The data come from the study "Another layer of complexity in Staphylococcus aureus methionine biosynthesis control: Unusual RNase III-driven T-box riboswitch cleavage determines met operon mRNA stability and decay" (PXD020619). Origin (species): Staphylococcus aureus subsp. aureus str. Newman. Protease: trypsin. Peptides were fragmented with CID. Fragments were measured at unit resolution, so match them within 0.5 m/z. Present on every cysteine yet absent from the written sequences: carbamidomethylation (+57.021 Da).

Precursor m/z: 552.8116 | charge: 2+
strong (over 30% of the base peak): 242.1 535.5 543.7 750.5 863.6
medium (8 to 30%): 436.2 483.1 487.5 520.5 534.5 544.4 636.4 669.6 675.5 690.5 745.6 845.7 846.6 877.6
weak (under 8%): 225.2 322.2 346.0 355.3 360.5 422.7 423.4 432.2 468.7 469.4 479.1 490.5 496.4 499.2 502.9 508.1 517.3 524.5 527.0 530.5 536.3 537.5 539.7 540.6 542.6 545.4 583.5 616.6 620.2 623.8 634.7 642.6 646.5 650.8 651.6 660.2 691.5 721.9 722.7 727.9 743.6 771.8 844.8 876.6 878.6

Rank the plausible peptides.
LQINTVNFR
Probability correct: 0.99

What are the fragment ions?
225.2	b2-NH3
242.1	b2
322.2	y2
355.3	b3
436.2	y3
469.4	b4
487.5	y8-H2O^2+
535.5	y4
536.3	y4 iso1
543.7	precursor-H2O^2+
636.4	y5
651.6	b6-H2O
669.6	b6
750.5	y6
845.7	y7-H2O
863.6	y7

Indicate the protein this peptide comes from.
tRNA (guanine-N(1)-)-methyltransferase (trmD, A6QGE0), residues 31 to 39.

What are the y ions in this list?
y2, y3, y4, y5, y6 and y7.